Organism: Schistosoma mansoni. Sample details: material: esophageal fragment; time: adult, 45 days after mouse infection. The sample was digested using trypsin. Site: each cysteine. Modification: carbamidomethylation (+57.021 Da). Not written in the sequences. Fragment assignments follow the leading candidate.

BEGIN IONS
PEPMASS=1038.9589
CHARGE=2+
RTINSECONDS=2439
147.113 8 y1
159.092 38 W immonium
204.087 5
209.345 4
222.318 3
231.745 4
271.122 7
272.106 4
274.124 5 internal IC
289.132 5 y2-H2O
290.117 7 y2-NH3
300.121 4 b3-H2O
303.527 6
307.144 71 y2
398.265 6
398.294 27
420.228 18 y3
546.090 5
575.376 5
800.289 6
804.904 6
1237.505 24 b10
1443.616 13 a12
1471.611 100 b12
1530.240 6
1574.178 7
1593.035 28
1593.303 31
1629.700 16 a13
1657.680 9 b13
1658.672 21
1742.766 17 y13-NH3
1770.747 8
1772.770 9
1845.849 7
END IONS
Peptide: TSEYNDRNEQYAWICK
Posterior probability: 0.90
Chemical formula: C89H129N25O31S
Theoretical neutral mass: 2075.9007 Da
Matched intensity: 62%
Backbone bonds with an ion: 5 of 15
From protein: Proline--tRNA ligase (A0A3Q0KMZ1)
Position in protein: 380-395
Residues whose order the peaks leave open: T1-Q10, Y11-A12